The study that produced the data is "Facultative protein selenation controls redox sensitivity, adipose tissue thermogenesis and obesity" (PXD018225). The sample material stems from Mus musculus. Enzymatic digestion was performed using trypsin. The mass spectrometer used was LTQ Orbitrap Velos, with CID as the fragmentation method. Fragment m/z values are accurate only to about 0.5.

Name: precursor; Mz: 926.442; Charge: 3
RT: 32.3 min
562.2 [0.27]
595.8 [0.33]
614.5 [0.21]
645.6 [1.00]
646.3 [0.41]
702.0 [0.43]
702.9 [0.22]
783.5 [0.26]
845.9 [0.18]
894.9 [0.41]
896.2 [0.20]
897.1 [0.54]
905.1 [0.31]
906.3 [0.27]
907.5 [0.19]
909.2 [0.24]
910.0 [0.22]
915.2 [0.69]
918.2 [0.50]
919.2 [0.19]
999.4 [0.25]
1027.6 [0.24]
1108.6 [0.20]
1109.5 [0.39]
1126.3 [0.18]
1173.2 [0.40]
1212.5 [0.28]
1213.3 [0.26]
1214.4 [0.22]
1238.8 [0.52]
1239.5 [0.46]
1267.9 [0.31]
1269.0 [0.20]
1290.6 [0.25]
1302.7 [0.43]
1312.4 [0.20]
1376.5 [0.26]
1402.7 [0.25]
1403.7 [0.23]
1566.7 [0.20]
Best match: (tmt)-TSSDLNSQQVLYSDNNGYQMQR
Reliability: 0.60
Also possible: none of these, probability 0.40
Neutral mass: 2776.304 Da
Fragment matches: 702.0 b11 2+; 1212.5 y10; 562.2 y4; 1213.3 y10 iso1; 783.5 b12 2+; 1402.7 b11; 1403.7 b11 iso1; 1108.6 b18 2+; 896.2 y7